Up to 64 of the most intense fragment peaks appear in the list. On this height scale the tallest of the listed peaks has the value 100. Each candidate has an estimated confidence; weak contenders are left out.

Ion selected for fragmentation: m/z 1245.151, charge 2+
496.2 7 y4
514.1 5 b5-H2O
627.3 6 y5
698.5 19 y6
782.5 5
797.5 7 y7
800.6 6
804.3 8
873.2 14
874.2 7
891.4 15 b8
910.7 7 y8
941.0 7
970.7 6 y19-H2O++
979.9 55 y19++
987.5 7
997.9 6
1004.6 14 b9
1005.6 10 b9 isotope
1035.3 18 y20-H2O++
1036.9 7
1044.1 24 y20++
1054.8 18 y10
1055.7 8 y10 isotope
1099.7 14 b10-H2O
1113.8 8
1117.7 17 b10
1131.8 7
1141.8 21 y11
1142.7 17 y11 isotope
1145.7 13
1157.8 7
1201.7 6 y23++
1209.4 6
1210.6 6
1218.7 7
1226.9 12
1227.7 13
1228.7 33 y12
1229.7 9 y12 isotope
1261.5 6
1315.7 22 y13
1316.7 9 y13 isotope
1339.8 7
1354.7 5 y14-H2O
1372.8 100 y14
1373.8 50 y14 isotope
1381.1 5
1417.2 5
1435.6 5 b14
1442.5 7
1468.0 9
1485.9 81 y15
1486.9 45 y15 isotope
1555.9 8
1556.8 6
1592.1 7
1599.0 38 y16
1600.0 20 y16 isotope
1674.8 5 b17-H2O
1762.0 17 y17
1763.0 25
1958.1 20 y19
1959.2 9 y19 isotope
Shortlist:
  SLSDEPVYILGSSSGSIVAMHVLK | 0.99
Modified residues: none | Bond coverage: 16 of 23 | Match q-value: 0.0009 | Protein's organism: Staphylococcus aureus

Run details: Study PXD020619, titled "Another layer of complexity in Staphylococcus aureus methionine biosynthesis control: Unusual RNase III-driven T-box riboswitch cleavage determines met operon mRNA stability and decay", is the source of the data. Taxon: Staphylococcus aureus subsp. aureus str. Newman. Conditions of this sample: strain: Newman; material: cells; medium: chemically defined medium without methionine; treatment: methionine addition after methionine deprivation; dose: 10 mM methionine. Proteolytic enzyme: trypsin. Fragment m/z values are accurate only to about 0.5.